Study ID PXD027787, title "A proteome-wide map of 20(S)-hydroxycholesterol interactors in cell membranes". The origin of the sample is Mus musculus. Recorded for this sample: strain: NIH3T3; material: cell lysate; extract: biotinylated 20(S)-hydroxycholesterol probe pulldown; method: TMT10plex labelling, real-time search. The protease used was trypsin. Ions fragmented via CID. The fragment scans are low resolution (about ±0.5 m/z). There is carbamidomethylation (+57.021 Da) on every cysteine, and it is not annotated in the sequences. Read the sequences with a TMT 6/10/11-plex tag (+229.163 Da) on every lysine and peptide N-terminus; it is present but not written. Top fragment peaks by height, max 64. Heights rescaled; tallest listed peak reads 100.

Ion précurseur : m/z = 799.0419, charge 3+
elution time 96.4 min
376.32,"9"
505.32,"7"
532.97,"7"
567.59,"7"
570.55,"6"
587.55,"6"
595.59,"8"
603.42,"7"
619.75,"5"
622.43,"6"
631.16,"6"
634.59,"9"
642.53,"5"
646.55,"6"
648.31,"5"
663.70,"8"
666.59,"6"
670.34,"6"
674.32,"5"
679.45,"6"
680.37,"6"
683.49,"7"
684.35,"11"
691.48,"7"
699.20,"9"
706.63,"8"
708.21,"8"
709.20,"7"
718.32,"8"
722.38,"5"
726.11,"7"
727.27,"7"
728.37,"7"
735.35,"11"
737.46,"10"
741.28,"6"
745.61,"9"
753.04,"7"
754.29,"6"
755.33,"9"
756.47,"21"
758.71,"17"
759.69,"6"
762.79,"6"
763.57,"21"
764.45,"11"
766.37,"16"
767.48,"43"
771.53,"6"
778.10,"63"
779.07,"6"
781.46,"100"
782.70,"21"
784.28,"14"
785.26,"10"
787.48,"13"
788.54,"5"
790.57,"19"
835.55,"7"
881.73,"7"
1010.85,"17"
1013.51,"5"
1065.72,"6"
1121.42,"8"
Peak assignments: 763.57 (y4), 1010.85 (b16(2+)), 735.35 (b12(2+)), 376.32 (y1), 634.59 (y3), 745.61 (y4-H2O), 663.70 (b4), 505.32 (y2), 532.97 (b8(2+)), 666.59 (y9(2+)), 1013.51 (y6)
Sequence: TAFNTDQGSACSYEEEK 0.90
Calculated monoisotopic mass: 2394.1051 Da
Mass error: -0.5 ppm
Intensity explained: 15%
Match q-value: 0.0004
Precursor neutral mass: 2394.104 Da
Residues the ladder does not order: T1-N4, T5-G8, S9-C11